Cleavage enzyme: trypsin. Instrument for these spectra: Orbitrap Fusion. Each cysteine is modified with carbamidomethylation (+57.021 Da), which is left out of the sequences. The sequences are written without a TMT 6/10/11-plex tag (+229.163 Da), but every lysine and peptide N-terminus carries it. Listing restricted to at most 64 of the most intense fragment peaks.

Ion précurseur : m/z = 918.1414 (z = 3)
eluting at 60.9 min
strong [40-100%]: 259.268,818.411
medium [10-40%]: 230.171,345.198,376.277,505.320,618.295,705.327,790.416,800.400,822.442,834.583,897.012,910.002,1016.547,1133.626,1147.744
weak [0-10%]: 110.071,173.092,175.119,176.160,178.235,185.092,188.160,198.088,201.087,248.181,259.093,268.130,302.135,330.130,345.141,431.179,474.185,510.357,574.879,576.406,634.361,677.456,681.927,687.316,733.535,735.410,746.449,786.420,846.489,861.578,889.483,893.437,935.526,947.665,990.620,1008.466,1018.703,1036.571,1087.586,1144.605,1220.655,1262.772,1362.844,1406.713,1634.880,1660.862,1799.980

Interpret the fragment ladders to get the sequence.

The neutral mass is 2751.402 Da for the 3+ precursor at m/z 918.1414.

y ladder from the C-terminus, baseline water + proton = 19.018:
y1 376.277: +357.259 = K(+229.16)
y2 505.320: +129.043 = E
y3 634.361: +129.041 = E
y4 735.410: +101.049 = T
y5 822.442: +87.032 = S
y6 935.526: +113.084 = L/I
y7 1036.571: +101.045 = T
y8 1133.626: +97.055 = P
y9 1220.655: +87.029 = S
y11 1406.713: +186.058 = a mass that would fit A + D, or E + G
Mass difference, last y ion to MH+: 1345.70 = a gap of unknown composition

Reading the b ions from the N-terminus, with a proton (1.007) as the start:
b1 345.198: +344.191 = a mass that would fit D, after taking off the terminal +229.16
b? 618.295: +273.097 = a mass that would fit C(+57.02) + L/I, or S + W
b? 705.327: +87.032 = S
b? 818.411: +113.084 = L/I
b? 1016.547: +198.136 = a mass that would fit V + V
b? 1087.586: +71.039 = A
b? 1144.605: +57.019 = G

Between the cleavages of b 1144.605 and y 1406.713, by the precursor mass: 202.10 = a mass that would fit T + T

Reading, N- to C-terminus: [gap 344.191][gap 273.097]SL[gap 198.136]AG[gap 202.10][gap 186.058]SPTLSTEEK (unresolved stretches are given as masses). L stands for leucine or isoleucine, which have the same mass.

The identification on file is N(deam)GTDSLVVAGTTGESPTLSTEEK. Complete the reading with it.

(tmt)-N(deam) accounts for the 344.191 gap (calc. 344.190).
GTD accounts for the 273.097 gap (calc. 273.096).
VV accounts for the 198.136 gap (calc. 198.137).
TT accounts for the 202.10 gap (calc. 202.095).
GE accounts for the 186.058 gap (calc. 186.064).
The peptide's calculated mass is 2751.407 Da.

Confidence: high
Peak assignments: 185.092 = int SP; 230.171 = intact tag; 259.093 = int EE; 345.198 = b1+; 376.277 = y1+; 505.320 = y2+; 618.295 = b4+; 634.361 = y3+; 687.316 = b5-H2O+; 705.327 = b5+; 735.410 = y4+; 790.416 = a6+; 800.400 = b6-H2O+; 818.411 = b6+; 822.442 = y5+; 935.526 = y6+; 1016.547 = b8+; 1036.571 = y7+; 1087.586 = b9+; 1133.626 = y8+; 1144.605 = b10+; 1220.655 = y9+; 1406.713 = y11+